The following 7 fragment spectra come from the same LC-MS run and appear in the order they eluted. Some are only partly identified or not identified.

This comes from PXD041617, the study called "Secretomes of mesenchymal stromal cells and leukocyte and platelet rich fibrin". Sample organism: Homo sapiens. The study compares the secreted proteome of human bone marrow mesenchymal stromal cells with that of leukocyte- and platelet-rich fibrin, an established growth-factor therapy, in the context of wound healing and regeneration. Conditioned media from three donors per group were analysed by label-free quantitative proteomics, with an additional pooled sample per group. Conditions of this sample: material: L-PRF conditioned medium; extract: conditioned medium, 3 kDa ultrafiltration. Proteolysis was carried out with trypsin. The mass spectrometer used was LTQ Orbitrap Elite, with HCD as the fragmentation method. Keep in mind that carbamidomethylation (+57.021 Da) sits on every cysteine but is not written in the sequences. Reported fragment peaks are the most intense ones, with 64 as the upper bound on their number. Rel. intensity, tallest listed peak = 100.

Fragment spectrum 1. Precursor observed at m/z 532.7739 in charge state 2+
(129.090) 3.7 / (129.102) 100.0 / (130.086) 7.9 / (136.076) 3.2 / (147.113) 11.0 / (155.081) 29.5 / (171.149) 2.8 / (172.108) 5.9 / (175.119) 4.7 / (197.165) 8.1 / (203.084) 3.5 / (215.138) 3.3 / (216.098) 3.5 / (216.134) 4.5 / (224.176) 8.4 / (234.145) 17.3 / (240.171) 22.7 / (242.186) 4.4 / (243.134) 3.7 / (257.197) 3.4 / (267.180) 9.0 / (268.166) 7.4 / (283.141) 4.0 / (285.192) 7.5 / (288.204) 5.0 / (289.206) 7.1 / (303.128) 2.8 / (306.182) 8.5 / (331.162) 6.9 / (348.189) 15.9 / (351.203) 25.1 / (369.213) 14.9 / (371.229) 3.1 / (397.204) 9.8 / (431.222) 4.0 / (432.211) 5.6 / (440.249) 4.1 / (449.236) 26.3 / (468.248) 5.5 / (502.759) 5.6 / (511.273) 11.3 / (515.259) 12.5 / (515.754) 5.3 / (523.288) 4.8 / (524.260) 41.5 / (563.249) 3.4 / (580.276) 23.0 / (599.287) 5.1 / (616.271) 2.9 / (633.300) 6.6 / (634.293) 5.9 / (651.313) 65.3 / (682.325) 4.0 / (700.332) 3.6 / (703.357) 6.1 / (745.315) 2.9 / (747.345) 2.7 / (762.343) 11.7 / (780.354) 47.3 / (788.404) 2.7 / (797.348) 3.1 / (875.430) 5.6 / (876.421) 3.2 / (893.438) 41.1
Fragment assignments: {"129.102": "y1-H2O", "130.086": "y1-NH3", "147.113": "y1", "172.108": "b1", "203.084": "int. AM", "215.138": "int. LE-CO", "216.098": "int. TN", "216.134": "y2-H2O", "234.145": "y2", "243.134": "int. LE", "257.197": "a2", "267.180": "b2-H2O", "268.166": "b2-NH3", "285.192": "b2", "303.128": "int. TNS", "331.162": "y3-NH3", "348.189": "y3", "397.204": "b3-NH3", "431.222": "y4-H2O", "432.211": "y4-NH3", "449.236": "y4", "468.248": "b4-NH3", "524.260": "parent-NH3^2", "563.249": "y5-NH3", "580.276": "y5", "599.287": "b5-NH3", "633.300": "y6-H2O", "651.313": "y6", "700.332": "b6-NH3", "762.343": "y7-H2O", "780.354": "y7", "875.430": "y8-H2O", "876.421": "y8-NH3", "893.438": "y8"}
Candidate sequences: {"[+43.0058]-KLEAMTNSK": "90%"}
Modifications: carbamylation on the N-terminus; Precursor error: +0.0 ppm; Backbone bonds with an ion: 8 of 8; Source protein: Vinculin (VCL, P18206); Protein positions: 373-381; Order not fixed by the main ion series: none

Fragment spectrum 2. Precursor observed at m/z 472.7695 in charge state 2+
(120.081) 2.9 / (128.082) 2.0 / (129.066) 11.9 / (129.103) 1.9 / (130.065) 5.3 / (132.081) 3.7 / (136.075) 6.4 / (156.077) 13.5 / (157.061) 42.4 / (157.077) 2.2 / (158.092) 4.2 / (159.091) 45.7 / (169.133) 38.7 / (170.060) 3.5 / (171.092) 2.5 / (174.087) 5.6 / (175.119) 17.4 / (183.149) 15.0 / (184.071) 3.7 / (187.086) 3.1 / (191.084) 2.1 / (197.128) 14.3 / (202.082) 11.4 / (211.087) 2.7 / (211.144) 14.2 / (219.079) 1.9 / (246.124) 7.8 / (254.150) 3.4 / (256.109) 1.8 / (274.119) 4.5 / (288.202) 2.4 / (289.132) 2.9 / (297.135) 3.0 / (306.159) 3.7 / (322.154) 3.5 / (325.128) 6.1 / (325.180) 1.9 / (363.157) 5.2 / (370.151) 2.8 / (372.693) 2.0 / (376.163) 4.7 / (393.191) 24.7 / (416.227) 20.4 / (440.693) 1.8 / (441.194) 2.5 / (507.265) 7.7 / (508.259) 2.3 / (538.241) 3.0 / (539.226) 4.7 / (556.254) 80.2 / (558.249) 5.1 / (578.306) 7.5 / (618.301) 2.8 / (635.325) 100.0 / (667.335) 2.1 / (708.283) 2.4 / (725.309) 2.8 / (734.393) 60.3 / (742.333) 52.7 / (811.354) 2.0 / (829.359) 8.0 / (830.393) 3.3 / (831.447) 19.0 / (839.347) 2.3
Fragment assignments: {"120.081": "imm. F", "158.092": "y1-NH3", "175.119": "y1", "183.149": "a2", "211.144": "b2", "254.150": "int. PVG", "416.227": "y8^2", "507.265": "y4", "578.306": "y5", "618.301": "y6-NH3", "635.325": "y6", "734.393": "y7", "831.447": "y8"}
Candidate sequences: {"LPVGAANFR": "99%"}
Modifications: none; Precursor error: +0.5 ppm; Backbone bonds with an ion: 6 of 8; Source protein: Alpha-enolase (ENO1, P06733); Protein positions: 171-179; Cleavage: one end was not made by the enzyme; Order not fixed by the main ion series: A6-F8

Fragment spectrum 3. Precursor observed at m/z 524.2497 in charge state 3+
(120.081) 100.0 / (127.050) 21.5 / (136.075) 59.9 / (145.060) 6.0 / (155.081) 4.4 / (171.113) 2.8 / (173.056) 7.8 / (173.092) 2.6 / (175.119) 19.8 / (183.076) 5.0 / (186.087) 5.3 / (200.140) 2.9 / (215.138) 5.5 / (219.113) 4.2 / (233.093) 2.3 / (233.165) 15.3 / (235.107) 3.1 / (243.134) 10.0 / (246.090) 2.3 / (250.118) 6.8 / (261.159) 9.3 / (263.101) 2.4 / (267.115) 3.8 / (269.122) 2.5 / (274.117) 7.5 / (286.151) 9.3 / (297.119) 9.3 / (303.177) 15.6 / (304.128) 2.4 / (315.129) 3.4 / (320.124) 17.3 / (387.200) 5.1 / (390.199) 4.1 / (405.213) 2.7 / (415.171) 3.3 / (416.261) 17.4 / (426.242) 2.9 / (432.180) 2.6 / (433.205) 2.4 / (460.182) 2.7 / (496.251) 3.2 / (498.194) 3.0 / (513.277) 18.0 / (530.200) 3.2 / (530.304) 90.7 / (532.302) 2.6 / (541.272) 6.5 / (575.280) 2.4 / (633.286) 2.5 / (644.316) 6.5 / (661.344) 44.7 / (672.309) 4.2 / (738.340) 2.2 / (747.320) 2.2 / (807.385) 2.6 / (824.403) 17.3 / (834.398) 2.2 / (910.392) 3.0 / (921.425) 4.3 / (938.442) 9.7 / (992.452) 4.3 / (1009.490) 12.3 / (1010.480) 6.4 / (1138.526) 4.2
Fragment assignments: {"120.081": "imm. F", "136.075": "imm. Y", "145.060": "a2", "173.056": "b2", "175.119": "y1", "186.087": "int. AN", "215.138": "int. LE-CO", "233.165": "int. FL-CO", "235.107": "int. DF-CO", "243.134": "int. LE", "246.090": "int. MN", "261.159": "int. FL", "263.101": "int. DF", "286.151": "y2-NH3", "297.119": "int. EAN-H2O", "303.177": "y2", "315.129": "int. EAN", "320.124": "b3", "390.199": "int. FLE", "405.213": "a4", "416.261": "y3", "433.205": "b4", "513.277": "y4-NH3", "530.304": "y4", "633.286": "b6", "644.316": "y5-NH3", "661.344": "y5", "807.385": "y6-NH3", "824.403": "y6", "910.392": "b8", "921.425": "y7-NH3", "938.442": "y7", "992.452": "y8-NH3", "1009.490": "y8", "1138.526": "y9"}
Candidate sequences: {"GDFLEANYMNLQR": "99%"}
Modifications: none; Precursor error: +1.7 ppm; Backbone bonds with an ion: 11 of 12; Source protein: Complement C3 (C3, P01024); Protein positions: 1173-1185; Cleavage: one end was not made by the enzyme; Order not fixed by the main ion series: G1-D2

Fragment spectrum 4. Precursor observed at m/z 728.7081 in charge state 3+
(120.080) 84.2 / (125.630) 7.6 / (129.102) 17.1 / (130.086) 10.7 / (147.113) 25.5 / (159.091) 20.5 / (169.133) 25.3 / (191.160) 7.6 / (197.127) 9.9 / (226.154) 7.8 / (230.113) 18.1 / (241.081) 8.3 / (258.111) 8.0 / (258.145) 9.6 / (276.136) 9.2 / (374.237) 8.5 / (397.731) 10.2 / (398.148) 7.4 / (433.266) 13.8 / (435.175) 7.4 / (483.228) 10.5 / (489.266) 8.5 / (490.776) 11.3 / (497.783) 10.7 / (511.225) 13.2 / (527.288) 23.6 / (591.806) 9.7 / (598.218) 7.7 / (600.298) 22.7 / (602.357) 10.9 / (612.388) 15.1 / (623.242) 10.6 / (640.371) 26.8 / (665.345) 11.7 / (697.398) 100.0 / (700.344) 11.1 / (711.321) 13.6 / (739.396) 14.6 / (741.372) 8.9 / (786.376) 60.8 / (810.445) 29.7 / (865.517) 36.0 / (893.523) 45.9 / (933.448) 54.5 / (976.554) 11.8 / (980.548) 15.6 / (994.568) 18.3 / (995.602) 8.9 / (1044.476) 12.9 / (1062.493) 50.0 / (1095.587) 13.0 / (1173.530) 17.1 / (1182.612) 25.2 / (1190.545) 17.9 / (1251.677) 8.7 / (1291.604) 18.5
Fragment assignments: {"120.080": "imm. F", "129.102": "y1-H2O", "130.086": "y1-NH3", "147.113": "y1", "159.091": "imm. W", "169.133": "int. PV-CO", "197.127": "int. PV", "230.113": "int. TQ", "258.145": "y2-H2O", "397.731": "b7^2", "398.148": "int. WD[-18.0106]N", "489.266": "b9-NH3^2", "497.783": "b9^2", "527.288": "b4", "600.298": "y5", "640.371": "b5", "697.398": "b6", "786.376": "y6", "893.523": "b8", "933.448": "y7", "976.554": "b9-H2O", "994.568": "b9", "1044.476": "y8-H2O", "1062.493": "y8", "1173.530": "y9-NH3", "1190.545": "y9", "1251.677": "b11", "1291.604": "y10"}
Candidate sequences: {"LREQLGPVTQEFWD[-18.0106]NLEK": "60%", "LREQLGPVTQEFWDNLE[-18.0106]K": "30%"}
Too few site-determining ions to place the modification firmly.
Source protein: Apolipoprotein A-I (APOA1, P02647); Protein positions: 84-101

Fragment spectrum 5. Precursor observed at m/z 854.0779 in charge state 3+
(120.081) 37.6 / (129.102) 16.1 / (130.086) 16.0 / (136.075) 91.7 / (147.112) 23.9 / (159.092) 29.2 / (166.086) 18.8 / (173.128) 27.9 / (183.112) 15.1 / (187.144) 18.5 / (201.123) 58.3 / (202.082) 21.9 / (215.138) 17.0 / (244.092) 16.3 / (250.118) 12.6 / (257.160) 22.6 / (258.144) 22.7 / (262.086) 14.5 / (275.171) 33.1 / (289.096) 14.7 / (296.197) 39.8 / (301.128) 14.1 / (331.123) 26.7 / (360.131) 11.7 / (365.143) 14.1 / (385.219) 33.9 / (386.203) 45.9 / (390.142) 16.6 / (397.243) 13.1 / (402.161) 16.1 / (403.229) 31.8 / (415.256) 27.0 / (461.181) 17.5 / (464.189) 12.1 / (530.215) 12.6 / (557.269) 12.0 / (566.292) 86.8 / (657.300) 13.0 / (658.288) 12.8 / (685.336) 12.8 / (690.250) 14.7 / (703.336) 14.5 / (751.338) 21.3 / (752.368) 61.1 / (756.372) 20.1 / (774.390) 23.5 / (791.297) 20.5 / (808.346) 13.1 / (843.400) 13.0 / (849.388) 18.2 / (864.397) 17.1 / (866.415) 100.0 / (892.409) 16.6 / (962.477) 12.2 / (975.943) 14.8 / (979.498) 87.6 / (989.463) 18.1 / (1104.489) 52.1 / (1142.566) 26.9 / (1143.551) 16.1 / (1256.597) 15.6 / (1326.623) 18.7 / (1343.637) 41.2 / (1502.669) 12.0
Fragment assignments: {"129.102": "y1-H2O", "130.086": "y1-NH3", "136.075": "imm. Y", "147.112": "y1", "159.092": "imm. W", "173.128": "a2", "183.112": "b2-H2O", "187.144": "int. TI-CO", "201.123": "b2", "202.082": "int. SN", "215.138": "int. TI", "244.092": "int. QD", "257.160": "y2-H2O", "258.144": "y2-NH3", "262.086": "int. TC", "275.171": "y2", "289.096": "int. CQ", "296.197": "b3-H2O", "301.128": "int. NW", "331.123": "int. SQD", "360.131": "int. CQA", "365.143": "int. SNY", "385.219": "y3-H2O", "386.203": "y3-NH3", "390.142": "int. TCQ", "397.243": "b4-H2O", "402.161": "int. ASQD", "403.229": "y3", "415.256": "b4", "461.181": "int. TCQA", "464.189": "int. NWY", "557.269": "b5-H2O", "566.292": "y4", "685.336": "b6-H2O", "703.336": "b6", "752.368": "y5", "756.372": "b7-H2O", "774.390": "b7", "843.400": "b8-H2O", "849.388": "y6-NH3", "866.415": "y6", "962.477": "y7-NH3", "979.498": "y7", "989.463": "b9", "1104.489": "b10", "1142.566": "y8", "1256.597": "y9", "1326.623": "y10-NH3", "1343.637": "y10"}
Candidate sequences: {"VTITCQASQDISNYLNWYQQK": "99%"}
Modifications: only the fixed ones; Precursor error: +2.1 ppm; Backbone bonds with an ion: 16 of 20; Source protein: Immunoglobulin kappa variable 1-33 (IGKV1-33, P01594); Protein positions: 41-61; Order not fixed by the main ion series: V1-T2, I3-T4, C5-Q6, S8-Q9

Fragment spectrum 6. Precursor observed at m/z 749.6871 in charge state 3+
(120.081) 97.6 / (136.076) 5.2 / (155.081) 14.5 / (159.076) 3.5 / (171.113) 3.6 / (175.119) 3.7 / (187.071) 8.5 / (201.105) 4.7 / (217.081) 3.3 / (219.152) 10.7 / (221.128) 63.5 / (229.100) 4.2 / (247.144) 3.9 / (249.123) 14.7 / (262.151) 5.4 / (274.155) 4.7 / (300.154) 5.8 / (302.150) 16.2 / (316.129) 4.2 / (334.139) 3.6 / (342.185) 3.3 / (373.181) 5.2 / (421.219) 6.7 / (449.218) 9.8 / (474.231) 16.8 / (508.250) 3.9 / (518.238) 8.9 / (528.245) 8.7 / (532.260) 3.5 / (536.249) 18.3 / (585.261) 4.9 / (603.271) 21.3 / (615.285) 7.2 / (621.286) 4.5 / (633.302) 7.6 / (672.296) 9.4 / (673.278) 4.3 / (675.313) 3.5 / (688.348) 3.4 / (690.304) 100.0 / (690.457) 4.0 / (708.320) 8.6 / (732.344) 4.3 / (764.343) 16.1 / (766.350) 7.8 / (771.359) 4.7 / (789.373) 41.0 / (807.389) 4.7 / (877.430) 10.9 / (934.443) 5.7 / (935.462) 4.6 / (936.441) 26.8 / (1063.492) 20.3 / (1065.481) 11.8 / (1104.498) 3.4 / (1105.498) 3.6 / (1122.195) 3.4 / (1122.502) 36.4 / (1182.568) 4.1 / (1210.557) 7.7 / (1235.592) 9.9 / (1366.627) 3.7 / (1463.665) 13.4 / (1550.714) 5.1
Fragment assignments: none
Candidate sequences: unassigned

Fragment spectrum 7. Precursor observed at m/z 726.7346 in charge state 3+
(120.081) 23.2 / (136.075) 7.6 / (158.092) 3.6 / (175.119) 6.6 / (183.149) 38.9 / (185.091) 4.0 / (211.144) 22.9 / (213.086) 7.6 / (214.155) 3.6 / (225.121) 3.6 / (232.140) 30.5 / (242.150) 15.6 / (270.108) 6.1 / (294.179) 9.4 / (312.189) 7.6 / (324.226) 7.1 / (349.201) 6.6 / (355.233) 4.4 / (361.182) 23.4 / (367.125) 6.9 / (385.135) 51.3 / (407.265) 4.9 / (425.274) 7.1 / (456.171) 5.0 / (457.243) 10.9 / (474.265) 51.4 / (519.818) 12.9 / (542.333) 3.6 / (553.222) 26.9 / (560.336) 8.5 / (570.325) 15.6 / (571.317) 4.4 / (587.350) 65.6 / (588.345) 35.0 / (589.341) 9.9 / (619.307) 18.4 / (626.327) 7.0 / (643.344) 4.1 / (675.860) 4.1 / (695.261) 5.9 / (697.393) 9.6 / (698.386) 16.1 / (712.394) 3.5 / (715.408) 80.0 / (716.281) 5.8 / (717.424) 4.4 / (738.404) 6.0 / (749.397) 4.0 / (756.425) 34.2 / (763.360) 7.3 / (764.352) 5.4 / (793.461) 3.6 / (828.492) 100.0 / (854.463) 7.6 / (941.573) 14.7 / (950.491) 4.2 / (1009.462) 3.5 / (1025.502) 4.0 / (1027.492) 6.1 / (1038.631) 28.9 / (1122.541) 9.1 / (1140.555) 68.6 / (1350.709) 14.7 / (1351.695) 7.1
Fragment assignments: {"136.075": "imm. Y", "158.092": "y1-NH3", "175.119": "y1", "183.149": "a2", "185.091": "int. PN[+0.9840]-CO", "211.144": "b2", "213.086": "int. PN[+0.9840]", "214.155": "int. LQ-CO", "232.140": "y2", "242.150": "int. LQ", "270.108": "int. PN[+0.9840]G", "294.179": "y5^2", "312.189": "int. PLT", "324.226": "b3", "349.201": "y6-H2O^2", "355.233": "int. ILQ", "361.182": "y3", "385.135": "int. PN[+0.9840]GD", "407.265": "b4-H2O", "425.274": "b4", "457.243": "y4-NH3", "474.265": "y4", "519.818": "y9^2", "553.222": "int. PAPN[+0.9840]GD", "570.325": "b5-H2O", "587.350": "y5", "588.345": "b5", "643.344": "int. PLTYPA", "697.393": "y6-H2O", "698.386": "y6-NH3", "715.408": "y6", "738.404": "y14-H2O^2", "756.425": "b7", "828.492": "y7", "941.573": "y8", "950.491": "b9-H2O", "1038.631": "y9", "1122.541": "b11-H2O", "1140.555": "b11"}
Candidate sequences: {"LPLTYPAPN[+0.9840]GDPILQLLEGR": "90%"}
Modifications: deamidation on N9; Precursor error: +4.0 ppm; Backbone bonds with an ion: 14 of 19; Source protein: Protein unc-13 homolog D (UNC13D, Q70J99); Protein positions: 1042-1061; Order not fixed by the main ion series: L1-P2, P6-A7, P8-D11